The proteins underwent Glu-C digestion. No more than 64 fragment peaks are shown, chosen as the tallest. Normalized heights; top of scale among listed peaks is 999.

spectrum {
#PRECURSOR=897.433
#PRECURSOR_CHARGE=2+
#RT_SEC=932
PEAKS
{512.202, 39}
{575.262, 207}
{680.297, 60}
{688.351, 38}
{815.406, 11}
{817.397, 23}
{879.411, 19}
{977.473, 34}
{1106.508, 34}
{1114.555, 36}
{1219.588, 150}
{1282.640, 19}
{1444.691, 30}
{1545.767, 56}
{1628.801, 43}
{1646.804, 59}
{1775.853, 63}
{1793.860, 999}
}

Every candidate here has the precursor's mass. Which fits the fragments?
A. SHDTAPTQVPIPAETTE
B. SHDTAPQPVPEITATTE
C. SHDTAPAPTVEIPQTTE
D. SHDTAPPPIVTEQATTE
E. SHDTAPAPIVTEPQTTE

Candidate C. Matched b and y ion counts: 5 for A, 5 for B, 13 for C, 5 for D and 9 for E.

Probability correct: 99%
Labelled peaks:
512.202 → b5
575.262 → y5
680.297 → b7
688.351 → y6
815.406 → b16-17^2
817.397 → y7
977.473 → b10
1106.508 → b11
1114.555 → y10
1219.588 → b12
1282.640 → y12
1444.691 → b14
1545.767 → b15
1628.801 → b16-18
1646.804 → b16